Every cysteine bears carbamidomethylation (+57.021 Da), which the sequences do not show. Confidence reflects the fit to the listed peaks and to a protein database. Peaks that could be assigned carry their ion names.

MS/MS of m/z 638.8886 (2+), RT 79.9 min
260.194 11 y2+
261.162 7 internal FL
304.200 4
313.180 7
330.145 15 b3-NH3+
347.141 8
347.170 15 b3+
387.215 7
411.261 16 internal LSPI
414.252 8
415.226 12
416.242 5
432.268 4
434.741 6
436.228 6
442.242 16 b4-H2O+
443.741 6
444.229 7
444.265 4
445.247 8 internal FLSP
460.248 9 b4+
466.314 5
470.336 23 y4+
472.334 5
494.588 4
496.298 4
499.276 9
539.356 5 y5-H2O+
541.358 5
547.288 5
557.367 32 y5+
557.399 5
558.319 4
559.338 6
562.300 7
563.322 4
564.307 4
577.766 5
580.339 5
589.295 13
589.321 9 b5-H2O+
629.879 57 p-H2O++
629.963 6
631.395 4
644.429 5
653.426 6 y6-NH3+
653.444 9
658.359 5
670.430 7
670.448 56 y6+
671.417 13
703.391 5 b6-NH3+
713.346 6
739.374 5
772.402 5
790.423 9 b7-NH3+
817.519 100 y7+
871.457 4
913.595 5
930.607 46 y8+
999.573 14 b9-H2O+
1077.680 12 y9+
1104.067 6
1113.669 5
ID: QAFLFLSPIIK
Assignment confidence: very high, 99%
Calculated mass: 1275.7591 Da
Mass error: +2.8 ppm
Matched intensity: 64%
Cleavages seen: 7 of 10
Observed mass: 1275.763 Da

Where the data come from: The origin of the sample is Flavobacterium johnsoniae. Sample conditions: medium: CYE medium. Digested with trypsin. Note that the instrument was timsTOF Pro.